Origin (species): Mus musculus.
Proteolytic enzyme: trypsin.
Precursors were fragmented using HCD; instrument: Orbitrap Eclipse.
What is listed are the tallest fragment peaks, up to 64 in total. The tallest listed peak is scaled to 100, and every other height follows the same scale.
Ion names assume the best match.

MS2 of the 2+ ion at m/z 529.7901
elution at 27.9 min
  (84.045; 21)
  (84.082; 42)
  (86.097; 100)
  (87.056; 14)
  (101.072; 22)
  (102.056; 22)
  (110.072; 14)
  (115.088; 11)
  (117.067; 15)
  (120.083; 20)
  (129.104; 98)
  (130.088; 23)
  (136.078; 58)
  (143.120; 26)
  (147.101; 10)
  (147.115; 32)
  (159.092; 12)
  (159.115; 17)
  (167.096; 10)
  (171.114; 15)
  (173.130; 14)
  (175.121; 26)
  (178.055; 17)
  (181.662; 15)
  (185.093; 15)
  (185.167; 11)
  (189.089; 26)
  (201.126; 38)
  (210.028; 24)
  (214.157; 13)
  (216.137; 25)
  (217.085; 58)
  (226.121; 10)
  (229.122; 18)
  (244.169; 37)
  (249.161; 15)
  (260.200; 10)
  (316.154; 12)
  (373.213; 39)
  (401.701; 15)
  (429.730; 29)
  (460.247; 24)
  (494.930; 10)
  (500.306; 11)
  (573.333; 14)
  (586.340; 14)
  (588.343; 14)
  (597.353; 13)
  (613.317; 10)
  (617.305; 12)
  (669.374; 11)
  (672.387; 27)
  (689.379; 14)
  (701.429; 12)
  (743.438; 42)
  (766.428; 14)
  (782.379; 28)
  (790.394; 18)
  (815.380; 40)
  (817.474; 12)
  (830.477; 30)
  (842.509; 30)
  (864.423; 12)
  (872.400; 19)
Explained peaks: y1 +K (147.115), y3 +PE (373.213), y4 +S (460.247), y5 +L (573.333), y7 +AV (743.438), y8 +V (842.509), b2 +SE (217.085), b3 +V (316.154), y1-H2O (129.104), y1-NH3 (130.088), a2 (189.089), immonium E-H2O (84.045), immonium K-NH3 (84.082), immonium L/I (86.097), immonium E (102.056)
Peptide call: SEVAVLSPEK
Probability: 99%
Mods: none
Elemental formula: C46H79N11O17
Precursor error: +0.1 ppm
Share of listed intensity explained: 39%
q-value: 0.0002
Source protein: Mitogen-activated protein kinase kinase kinase 1 (Map3k1, P53349)
Species: Mus musculus
Stretches of unproven order: S1-E2, A4-V5, P8-E9